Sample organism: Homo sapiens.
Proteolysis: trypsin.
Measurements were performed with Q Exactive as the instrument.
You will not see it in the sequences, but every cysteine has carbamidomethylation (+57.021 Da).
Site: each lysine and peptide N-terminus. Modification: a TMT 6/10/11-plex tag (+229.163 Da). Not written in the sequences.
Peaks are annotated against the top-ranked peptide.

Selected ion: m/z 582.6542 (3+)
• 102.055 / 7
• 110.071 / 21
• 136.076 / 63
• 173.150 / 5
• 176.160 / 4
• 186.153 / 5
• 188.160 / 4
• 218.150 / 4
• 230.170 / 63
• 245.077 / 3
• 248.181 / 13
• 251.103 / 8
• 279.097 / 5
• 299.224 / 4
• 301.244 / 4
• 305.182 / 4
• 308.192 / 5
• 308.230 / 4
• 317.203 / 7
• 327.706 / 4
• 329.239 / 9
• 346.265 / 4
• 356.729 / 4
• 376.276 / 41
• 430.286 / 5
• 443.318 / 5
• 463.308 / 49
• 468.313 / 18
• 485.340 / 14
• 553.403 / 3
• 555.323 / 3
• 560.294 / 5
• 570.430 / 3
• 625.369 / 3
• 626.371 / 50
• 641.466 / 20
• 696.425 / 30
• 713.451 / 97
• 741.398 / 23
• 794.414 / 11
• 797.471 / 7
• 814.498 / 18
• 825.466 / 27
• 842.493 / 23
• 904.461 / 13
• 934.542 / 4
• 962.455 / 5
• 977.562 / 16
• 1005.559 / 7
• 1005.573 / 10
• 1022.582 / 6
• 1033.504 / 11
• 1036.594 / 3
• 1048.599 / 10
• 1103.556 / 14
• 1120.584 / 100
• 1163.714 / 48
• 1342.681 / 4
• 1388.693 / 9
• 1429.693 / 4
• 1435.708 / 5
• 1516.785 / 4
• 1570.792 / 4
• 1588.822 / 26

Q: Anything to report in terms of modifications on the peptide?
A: No modifications to list.

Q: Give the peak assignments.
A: 376.276 y1+, 463.308 y2+, 626.371 y3+, 741.398 y4+, 904.461 y5+, 1033.504 y6+, 329.239 b1+, 485.340 b2+, 713.451 b4+, 842.493 b5+, 1005.559 b6+, 1120.584 b7+, 468.313 b2-NH3+, 696.425 b4-NH3+, 825.466 b5-NH3+, 1103.556 b7-NH3+, 301.244 a1+, 570.430 a3+, 814.498 a5+, 977.562 a6+, 245.077 int. DE, 251.103 int. YS, 279.097 int. YD, 102.055 imm(E), 136.076 imm(Y), 230.170 tag ion

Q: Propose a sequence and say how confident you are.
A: VRIDEYDYSK [almost certain, 99%]

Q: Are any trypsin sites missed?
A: missed=1; after R2.